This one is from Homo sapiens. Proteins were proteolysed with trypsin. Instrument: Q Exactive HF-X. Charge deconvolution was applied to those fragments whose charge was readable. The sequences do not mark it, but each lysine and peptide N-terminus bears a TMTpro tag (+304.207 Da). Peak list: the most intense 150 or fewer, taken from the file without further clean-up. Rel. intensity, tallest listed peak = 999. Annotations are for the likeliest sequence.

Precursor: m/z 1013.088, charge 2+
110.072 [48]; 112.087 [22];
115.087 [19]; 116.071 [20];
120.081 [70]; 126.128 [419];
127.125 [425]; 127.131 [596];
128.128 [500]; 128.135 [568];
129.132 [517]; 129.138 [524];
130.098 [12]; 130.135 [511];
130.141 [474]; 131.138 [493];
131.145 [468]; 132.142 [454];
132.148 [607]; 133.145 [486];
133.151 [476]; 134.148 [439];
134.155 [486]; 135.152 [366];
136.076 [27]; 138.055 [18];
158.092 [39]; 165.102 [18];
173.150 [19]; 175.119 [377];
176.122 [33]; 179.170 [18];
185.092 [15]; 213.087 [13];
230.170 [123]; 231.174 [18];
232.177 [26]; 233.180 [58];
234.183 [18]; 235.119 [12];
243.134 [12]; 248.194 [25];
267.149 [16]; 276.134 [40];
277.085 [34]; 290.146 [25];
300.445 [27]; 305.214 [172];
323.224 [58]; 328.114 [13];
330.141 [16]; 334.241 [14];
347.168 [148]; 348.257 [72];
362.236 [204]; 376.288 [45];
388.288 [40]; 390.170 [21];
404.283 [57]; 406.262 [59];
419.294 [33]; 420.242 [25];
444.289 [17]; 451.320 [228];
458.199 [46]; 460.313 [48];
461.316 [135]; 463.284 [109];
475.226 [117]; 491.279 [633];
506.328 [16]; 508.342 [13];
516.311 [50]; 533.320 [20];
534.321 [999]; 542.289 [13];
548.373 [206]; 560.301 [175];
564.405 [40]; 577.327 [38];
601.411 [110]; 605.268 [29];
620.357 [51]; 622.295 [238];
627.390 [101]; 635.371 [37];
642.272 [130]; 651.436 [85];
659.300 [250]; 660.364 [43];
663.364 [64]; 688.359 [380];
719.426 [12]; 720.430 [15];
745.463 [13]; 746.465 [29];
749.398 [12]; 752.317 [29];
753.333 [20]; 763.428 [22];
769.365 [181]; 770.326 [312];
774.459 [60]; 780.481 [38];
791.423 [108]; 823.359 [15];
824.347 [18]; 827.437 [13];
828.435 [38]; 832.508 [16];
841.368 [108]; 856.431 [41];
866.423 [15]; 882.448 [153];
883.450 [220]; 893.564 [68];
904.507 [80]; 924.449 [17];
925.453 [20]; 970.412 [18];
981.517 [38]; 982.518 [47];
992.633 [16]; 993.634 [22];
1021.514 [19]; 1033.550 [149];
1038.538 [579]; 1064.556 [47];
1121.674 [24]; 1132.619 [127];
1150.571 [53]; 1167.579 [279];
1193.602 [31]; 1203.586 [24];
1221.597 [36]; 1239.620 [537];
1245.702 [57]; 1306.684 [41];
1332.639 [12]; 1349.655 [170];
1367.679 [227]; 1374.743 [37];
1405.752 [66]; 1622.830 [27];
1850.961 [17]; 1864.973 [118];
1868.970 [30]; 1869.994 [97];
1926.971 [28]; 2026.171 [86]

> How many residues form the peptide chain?
Residues: 12.

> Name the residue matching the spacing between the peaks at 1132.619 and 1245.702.
A difference of 113.083 is observed; it matches leucine or isoleucine (L/I), residue mass 113.084.

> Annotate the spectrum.
451.320  y1 +K
564.405  y2 +L
651.436  y3 +S
780.481  y4 +E
893.564  y5 +L
992.633  y6 +V
1121.674  y7 +E
406.262  b1 +T
534.321  b2 +Q
663.364  b3 +E
791.423  b4 +Q
904.507  b5 +L
1033.550  b6 +E
1132.619  b7 +V
1245.702  b8 +L
1374.743  b9 +E
516.311  b2-H2O
506.328  a2
635.371  a3
763.428  a4
305.214  intact tag
126.128  tag reporter
127.125  tag reporter
127.131  tag reporter
128.128  tag reporter
128.135  tag reporter
129.132  tag reporter
129.138  tag reporter
130.135  tag reporter
130.141  tag reporter
131.138  tag reporter
131.145  tag reporter
132.142  tag reporter
132.148  tag reporter
133.145  tag reporter
133.151  tag reporter
134.148  tag reporter
134.155  tag reporter
135.152  tag reporter

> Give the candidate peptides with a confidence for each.
TQEQLEVLESLK (prob. 0.99)

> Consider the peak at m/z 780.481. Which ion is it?
The peak at m/z 780.481 is y4: the last 4 residues (ESLK), charge 1+.

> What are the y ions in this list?
y1, y2, y3, y4, y5, y6 and y7.

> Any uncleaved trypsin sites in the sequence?
There are none.

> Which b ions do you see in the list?
b1, b2, b3, b4, b5, b6, b7, b8 and b9.